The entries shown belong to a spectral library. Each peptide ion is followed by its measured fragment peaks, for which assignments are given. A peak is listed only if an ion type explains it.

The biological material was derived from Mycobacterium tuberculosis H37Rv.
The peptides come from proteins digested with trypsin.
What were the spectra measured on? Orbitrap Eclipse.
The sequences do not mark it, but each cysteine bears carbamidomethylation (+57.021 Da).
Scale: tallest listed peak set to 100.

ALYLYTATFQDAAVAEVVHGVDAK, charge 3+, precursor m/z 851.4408
1380.711/34.1% [y14]|1265.684/24.8% [y13]|1194.648/32.5% [y12]|1123.610/41.5% [y11]|
1046.525/13.5% [y20^2]|1038.013/7.5% [y20-NH3^2]|1024.543/73.8% [y10]|964.991/14.6% [y19^2]|
953.501/22.9% [y9]|914.457/10.9% [y18^2]|879.447/14.9% [y17^2 13C]|878.944/11.7% [y17^2]|
824.458/16.7% [y8]|626.326/39.9% [y6]|489.267/28.9% [y5]|461.280/14.0% [b4]|
440.219/12.6% [int. YLY]|433.281/12.7% [a4]|391.161/6.9% [int. FQD]|348.192/88.6% [b3]|
333.177/11.8% [y3]|277.155/27.1% [int. LY]|276.135/12.3% [int. FQ]|249.160/36.6% [int. LY-CO]|
242.150/8.3% [int. AAV]|218.151/18.0% [y2]|185.129/23.3% [b2]|157.133/43.1% [a2]|
136.076/100.0% [imm Y]|129.102/9.8% [y1-H2O]|120.081/16.0% [imm F]|110.071/7.5% [imm H]
Confidence: 99%

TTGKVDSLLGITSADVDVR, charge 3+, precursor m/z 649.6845
1032.526/27.4% [y10]|975.509/23.9% [y9]|972.533/60.6% [b10]|862.426/100.0% [y8]|
802.435/40.8% [b8]|761.378/79.9% [y7]|674.344/31.2% [y6]|603.308/33.5% [y5]|
488.278/25.5% [y4]|274.187/58.6% [y2]|175.118/49.3% [y1]
Confidence: 99%

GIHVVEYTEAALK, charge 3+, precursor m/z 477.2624
798.414/17.8% [b7]|795.427/13.6% [y7]|635.354/55.6% [b6]|632.364/55.6% [y6]|
607.360/17.4% [a6]|531.315/57.2% [y5]|513.303/16.2% [y5-H2O]|506.310/30.4% [b5]|
465.249/11.5% [int. HVVE]|407.242/50.4% [b4]|402.272/53.3% [y4]|379.247/10.4% [a4]|
373.173/13.7% [int. TEAA]|331.235/28.3% [y3]|308.173/65.4% [b3]|302.136/18.1% [int. TEA]|
290.162/13.3% [b3-H2O]|272.124/12.5% [int. EAA]|260.198/28.4% [y2]|251.151/27.1% [int. IH]|
237.134/12.5% [int. HV]|231.098/9.9% [int. TE]|213.088/15.4% [int. TE-H2O]|209.139/10.8% [int. HV-CO]|
203.103/10.6% [int. TE-CO]|147.113/41.5% [y1]|143.118/12.6% [a2]|136.076/100.0% [imm Y]|
130.086/28.7% [y1-NH3]|129.102/43.7% [y1-H2O]|110.071/39.6% [imm H]
Confidence: 99%